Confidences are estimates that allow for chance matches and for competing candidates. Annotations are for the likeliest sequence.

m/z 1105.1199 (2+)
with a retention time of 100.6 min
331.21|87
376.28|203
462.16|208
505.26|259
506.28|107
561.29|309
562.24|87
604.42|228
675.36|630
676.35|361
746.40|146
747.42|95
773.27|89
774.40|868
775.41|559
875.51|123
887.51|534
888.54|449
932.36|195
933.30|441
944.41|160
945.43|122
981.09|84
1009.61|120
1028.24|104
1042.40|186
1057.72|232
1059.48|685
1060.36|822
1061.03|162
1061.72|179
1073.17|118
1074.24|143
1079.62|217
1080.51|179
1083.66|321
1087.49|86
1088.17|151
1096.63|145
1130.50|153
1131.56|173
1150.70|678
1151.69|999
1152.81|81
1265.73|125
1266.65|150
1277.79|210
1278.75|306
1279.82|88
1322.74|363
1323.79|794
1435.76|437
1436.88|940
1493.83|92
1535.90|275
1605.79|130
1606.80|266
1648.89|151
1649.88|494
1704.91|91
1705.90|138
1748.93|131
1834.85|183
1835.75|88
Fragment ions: 376.28 = y1; 505.26 = y2; 604.42 = y3; 875.51 = y6; 1079.62 = y8; 1150.70 = y9; 1265.73 = y10; 1322.74 = y11; 1435.76 = y12; 1648.89 = y14; 331.21 = b1; 462.16 = b2; 561.29 = b3; 675.36 = b4; 887.51 = b6; 944.41 = b7; 1059.48 = b8; 1130.50 = b9; 1277.79 = b10; 1605.79 = b14; 1704.91 = b15; 746.40 = a5; 774.40 = b5 or y5; 506.28 = y2 isotope; 562.24 = b3 isotope; 676.35 = b4 isotope; 945.43 = b7 isotope; 1080.51 = y8 isotope
Matches:
  [+229.1629]-TMVNVLGDAFGTGIVEK[+229.1629] [99%]
Mods: a TMT 6/10/11-plex tag on the N-terminus and a TMT 6/10/11-plex tag on K17 | Chemical formula: C93[13C]8H167N21[15N]2O29S | Mass error: +1.0 ppm | Share of listed intensity explained: 44% | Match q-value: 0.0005 | Source protein: Excitatory amino acid transporter 3 (SLC1A1, P43005) | Location: 448-464 | Precursor neutral mass: 2208.225 Da

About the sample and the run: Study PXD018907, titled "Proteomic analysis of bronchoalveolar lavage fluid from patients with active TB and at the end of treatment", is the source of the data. The sample was obtained from Homo sapiens. The sample: material: bronchoalveolar lavage fluid supernatant; mixed groups: active TB pretreatment and end of treatment in one TMT set; extract: albumin and IgG depleted, C18 StageTip fractionated peptides; fraction: fraction 8. The protease here was trypsin. Instrument used: Orbitrap Fusion Lumos. Fragmentation used: CID. Low-resolution MS/MS; allow 0.5 m/z on fragment masses.